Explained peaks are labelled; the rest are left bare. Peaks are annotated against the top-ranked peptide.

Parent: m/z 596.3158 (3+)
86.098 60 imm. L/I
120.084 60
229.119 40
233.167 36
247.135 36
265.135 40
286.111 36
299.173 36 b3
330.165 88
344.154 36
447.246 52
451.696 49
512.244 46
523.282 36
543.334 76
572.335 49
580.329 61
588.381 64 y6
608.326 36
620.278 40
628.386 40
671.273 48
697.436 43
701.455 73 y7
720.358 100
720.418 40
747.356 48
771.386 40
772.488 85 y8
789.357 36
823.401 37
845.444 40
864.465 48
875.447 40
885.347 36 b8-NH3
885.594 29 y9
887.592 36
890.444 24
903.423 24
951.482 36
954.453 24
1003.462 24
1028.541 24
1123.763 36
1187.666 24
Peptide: QGIC(cam)EENAIALLSAAVK (confidence 0.90)
Modified residues: carbamidomethylation on C4; Theoretical neutral mass: 1785.9295 Da; Explained intensity: 19%; Cleavages seen: 5 of 16; Neutral mass: 1785.926 Da; Order not shown by the fragments: Q1-I3, C4-A8, L12-K17

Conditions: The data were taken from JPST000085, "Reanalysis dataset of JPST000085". Sampled organism(s): Homo sapiens. enzyme=trypsin. The instrument used was TripleTOF 5600.